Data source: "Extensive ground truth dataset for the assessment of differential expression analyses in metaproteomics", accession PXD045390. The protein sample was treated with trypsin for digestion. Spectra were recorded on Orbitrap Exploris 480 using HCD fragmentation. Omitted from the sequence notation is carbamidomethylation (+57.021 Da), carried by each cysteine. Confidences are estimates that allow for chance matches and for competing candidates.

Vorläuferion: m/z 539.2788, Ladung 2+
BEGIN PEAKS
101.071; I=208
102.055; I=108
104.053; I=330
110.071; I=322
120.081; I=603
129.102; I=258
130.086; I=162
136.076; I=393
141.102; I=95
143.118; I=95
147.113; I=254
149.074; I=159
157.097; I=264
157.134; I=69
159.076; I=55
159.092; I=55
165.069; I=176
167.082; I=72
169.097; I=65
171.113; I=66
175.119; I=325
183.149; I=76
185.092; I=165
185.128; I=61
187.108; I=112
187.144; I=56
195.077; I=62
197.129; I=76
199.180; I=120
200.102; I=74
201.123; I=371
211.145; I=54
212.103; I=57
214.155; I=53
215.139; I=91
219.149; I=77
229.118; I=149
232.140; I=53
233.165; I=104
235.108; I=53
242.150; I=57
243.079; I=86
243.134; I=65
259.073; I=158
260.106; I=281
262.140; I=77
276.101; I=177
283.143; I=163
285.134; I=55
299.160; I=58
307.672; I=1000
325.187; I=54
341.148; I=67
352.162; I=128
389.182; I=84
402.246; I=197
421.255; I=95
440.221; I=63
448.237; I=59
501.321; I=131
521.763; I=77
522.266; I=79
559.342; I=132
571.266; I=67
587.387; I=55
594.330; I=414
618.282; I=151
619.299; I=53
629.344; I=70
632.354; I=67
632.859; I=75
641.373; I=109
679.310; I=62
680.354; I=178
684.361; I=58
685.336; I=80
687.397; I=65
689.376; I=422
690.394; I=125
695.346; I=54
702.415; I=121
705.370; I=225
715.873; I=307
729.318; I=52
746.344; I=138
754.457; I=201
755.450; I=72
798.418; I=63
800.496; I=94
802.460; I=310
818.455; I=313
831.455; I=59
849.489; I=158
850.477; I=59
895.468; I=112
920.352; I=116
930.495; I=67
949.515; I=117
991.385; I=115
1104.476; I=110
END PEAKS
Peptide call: M(ox)QLGMVGLGR
Conf.: high, 99%
Molecular formula: C44H80N14O13S2 | Calculated monoisotopic mass: 1076.5471 Da | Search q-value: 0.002 | Precursor neutral mass: 1076.543 Da
Fragment annotation:
689.376 → y7
104.053 → imm(M)
175.119 → y1
802.460 → y8
101.071 → imm(Q)
402.246 → y4
276.101 → b2
259.073 → b2-NH3
389.182 → b3
632.354 → y6
212.103 → b2-CH4SO
325.187 → b3-CH4SO
232.140 → y2